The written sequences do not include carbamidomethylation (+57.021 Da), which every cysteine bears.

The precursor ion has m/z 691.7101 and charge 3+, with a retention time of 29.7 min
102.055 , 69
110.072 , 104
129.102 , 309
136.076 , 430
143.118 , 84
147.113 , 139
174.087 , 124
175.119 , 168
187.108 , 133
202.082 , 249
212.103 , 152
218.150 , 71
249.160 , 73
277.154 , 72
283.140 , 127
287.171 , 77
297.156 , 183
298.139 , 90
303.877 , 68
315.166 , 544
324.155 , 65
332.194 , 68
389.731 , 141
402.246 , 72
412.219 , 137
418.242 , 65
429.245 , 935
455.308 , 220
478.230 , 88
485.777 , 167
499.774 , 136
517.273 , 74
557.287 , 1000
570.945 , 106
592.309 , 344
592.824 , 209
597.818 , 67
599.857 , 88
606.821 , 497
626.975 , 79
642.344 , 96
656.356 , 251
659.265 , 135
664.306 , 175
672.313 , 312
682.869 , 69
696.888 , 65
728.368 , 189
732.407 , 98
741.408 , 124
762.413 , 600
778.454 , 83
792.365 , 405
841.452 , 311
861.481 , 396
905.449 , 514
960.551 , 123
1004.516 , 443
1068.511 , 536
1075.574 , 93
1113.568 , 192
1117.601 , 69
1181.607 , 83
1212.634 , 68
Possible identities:
1. ARVKPPEGYDVVAVYPNAK | almost certain
Modified residues: none
Formula: C95H149N25O27
Theoretical neutral mass: 2072.1055 Da
Mass error: +1.4 ppm
Matched intensity: 58%
Backbone bonds with an ion: 12 of 18
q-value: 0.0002
Protein match: PDZ and LIM domain protein 4 (PDLIM4, P50479)
Location: 308-326
Species: Homo sapiens
Neutral mass: 2072.108 Da
Order not shown by the fragments: A1-K4, P5-E7, A13-V14
Peak assignments:
- y1, 147.113
- y2, 218.150
- y3, 332.194
- y4, 429.245
- y5, 592.309
- y7, 762.413
- y8, 861.481
- y9, 960.551
- y10, 1075.574
- b4, 455.308
- b7, 778.454
- b7^2+, 389.731
- b8^2+, 418.242
- b9^2+, 499.774
- b10, 1113.568
- b10^2+, 557.287
- b11, 1212.634
- b11^2+, 606.821
- b12^2+, 656.356
- b14^2+, 741.408
- y1-H2O, 129.102
- y3-NH3, 315.166
- y4-NH3, 412.219
- b11-H2O^2+, 597.818
- b13-H2O^2+, 682.869
- b14-H2O^2+, 732.407
- int PN, 212.103
- int PNA, 283.140
- int PPE, 324.155
- int PPEGYD, 659.265
- immonium E, 102.055
- immonium Y, 136.076

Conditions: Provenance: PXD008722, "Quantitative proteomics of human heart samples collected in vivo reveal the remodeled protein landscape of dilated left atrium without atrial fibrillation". Sample: Homo sapiens. Experimental condition: material: right atrium biopsy; clinical group: mitral valve regurgitation; fraction: 7. The protease here was trypsin. The measurements used Q Exactive as the mass spectrometer and HCD for fragmentation.